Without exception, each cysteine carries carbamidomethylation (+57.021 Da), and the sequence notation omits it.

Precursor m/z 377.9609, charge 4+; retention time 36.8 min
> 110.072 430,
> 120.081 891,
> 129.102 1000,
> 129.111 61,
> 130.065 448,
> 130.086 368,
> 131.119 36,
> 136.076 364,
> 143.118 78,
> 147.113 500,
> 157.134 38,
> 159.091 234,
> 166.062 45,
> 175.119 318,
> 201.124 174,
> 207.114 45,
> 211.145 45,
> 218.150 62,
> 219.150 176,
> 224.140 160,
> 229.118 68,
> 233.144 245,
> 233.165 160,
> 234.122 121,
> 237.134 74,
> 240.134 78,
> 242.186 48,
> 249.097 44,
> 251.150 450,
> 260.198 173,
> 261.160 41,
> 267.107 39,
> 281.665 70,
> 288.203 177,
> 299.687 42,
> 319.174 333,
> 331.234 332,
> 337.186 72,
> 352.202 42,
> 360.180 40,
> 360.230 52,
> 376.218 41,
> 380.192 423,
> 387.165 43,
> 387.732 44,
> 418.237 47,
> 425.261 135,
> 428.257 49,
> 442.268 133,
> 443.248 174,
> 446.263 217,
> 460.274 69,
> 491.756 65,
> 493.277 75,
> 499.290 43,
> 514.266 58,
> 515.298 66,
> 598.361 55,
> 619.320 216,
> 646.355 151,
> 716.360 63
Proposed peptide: LHELNQKWEALK (high)
PTMs: none
Formula: C69H109N19O19
Monoisotopic mass: 1507.8147 Da
Mass error: -0.1 ppm
Bond coverage: 9 of 11
Protein: Spectrin alpha chain, non-erythrocytic 1 (SPTAN1, Q13813)
Observed mass: 1507.814 Da
Stretches of unproven order: L1-H2, N5-Q6
Annotation: imm H (110.072); y1-H2O+ (129.102); y1-NH3+ (130.086); y1+ (147.113); imm W (159.091); y2-H2O+ (242.186); b2+ (251.150); y2+ (260.198); y3+ (331.234); a3+ (352.202); b3+ (380.192); int(WEA) (387.165); y6++ (387.732); y4-H2O+ (442.268); y4-NH3+ (443.248); y4+ (460.274); b4+ (493.277); y5+ (646.355)

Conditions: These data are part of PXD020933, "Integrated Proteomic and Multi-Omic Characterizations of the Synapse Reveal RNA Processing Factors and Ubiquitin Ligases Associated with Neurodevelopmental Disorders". Organisms in this study: Homo sapiens and Mus musculus. Experimental condition: material: fetal cortex; time: third trimester; extract: postsynaptic density fraction. The protein sample was treated with trypsin for digestion. Mass spectrometer: Q Exactive. Fragmentation method: HCD.